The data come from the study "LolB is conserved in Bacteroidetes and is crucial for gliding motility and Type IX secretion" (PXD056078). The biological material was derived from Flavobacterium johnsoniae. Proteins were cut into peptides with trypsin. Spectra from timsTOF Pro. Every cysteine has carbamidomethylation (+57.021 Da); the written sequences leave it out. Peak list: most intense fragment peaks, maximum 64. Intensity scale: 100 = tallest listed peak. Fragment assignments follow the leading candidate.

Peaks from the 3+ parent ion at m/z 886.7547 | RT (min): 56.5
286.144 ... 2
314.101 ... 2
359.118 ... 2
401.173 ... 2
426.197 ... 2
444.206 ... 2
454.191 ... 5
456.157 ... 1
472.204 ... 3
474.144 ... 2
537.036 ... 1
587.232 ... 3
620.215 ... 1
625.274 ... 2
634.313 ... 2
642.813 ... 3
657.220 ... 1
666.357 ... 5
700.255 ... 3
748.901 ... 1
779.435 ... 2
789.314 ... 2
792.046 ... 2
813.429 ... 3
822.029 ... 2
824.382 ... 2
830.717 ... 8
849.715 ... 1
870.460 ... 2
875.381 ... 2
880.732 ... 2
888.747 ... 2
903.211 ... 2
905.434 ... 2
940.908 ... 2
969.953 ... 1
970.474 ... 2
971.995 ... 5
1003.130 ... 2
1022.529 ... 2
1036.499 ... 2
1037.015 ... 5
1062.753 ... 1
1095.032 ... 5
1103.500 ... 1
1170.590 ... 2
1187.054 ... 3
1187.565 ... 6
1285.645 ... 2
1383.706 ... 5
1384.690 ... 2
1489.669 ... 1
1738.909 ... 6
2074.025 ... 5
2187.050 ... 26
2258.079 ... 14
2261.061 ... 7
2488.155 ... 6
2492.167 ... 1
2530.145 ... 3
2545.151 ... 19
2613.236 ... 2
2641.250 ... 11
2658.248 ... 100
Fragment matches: y6 = 666.357 | y7 = 779.435 | y9 = 1022.529 | y11²⁺ = 642.813 | y12 = 1383.706 | y13²⁺ = 748.901 | y15 = 1738.909 | y18²⁺ = 1036.499 | y19 = 2187.050 | y20 = 2258.079 | y21²⁺ = 1187.054 | y22 = 2488.155 | y23 = 2545.151 | b3 = 286.144 | b4 = 401.173 | b5 = 472.204 | b6 = 587.232 | b8 = 789.314 | b14 = 1489.669 | y11-NH3²⁺ = 634.313 | b5-H2O = 454.191 | b7-H2O = 700.255 | precursor-H2O³⁺ = 880.732 | precursor = 2658.248 | GDN[+0.9840]A internal = 359.118 | y21²⁺ M+1 = 1187.565
Suggested sequence: LGDN[+0.9840]ADMAMIELVDFNELYNGGKK (prob. 0.98)
Modified residues: deamidation on N4 | Molecular formula: C115H180N28O40S2 | Theoretical neutral mass: 2657.2353 Da | Cleavages seen: 15 of 23 | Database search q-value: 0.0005 | Organism: Flavobacterium johnsoniae